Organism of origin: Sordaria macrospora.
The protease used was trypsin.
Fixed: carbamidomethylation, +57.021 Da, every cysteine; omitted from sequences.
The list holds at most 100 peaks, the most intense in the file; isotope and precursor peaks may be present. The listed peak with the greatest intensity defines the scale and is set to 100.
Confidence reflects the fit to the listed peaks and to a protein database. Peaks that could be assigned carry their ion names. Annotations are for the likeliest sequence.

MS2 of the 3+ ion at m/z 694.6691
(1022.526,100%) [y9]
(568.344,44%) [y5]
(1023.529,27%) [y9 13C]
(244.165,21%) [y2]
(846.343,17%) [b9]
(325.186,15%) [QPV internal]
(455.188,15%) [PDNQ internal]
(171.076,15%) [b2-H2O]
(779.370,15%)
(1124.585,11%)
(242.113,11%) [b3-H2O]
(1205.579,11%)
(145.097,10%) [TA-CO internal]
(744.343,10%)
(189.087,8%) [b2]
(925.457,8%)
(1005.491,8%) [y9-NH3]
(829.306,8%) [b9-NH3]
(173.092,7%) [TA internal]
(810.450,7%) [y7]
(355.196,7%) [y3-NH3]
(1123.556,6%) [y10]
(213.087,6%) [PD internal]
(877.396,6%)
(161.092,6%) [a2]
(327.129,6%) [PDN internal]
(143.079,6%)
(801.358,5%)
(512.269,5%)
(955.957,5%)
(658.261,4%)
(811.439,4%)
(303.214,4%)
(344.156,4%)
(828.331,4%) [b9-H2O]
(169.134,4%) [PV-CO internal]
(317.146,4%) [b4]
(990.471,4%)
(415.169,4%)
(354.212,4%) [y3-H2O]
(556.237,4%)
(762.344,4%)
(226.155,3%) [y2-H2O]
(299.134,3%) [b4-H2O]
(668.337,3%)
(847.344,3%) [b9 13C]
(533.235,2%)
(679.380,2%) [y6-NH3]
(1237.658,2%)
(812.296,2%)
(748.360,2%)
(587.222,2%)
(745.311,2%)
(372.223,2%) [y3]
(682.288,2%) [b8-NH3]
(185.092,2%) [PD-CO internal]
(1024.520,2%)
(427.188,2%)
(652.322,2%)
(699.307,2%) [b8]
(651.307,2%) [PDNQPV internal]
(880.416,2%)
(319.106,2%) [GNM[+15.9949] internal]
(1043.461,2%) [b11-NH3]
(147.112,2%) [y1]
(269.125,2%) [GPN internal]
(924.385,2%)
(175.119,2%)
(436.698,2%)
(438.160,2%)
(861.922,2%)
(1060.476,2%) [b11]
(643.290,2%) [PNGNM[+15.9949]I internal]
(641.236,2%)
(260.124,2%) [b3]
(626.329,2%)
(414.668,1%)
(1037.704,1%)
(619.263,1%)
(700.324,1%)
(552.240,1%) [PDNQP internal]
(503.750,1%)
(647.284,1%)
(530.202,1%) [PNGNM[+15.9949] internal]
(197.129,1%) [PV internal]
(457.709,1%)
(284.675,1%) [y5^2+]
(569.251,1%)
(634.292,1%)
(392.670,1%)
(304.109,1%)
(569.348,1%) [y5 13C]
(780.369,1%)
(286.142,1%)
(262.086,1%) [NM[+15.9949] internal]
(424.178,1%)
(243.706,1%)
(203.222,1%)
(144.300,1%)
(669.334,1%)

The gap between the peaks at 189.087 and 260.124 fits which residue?
The spacing comes out at 71.037. That corresponds to alanine (A), residue mass 71.037.

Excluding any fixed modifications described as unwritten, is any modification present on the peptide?
Yes, report oxidation on M9.

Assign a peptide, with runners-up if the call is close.
STAGPNGNM[+15.9949]ITPDNQPVQPK
Posterior probability: 99%

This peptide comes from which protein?
ferroxidase (SMACR_08169, A0A8S8ZNX5), residues 46 to 65.

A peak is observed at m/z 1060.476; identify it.
At m/z 1060.476: b11, corresponding to the first 11 residues (STAGPNGNMIT), charge 1+.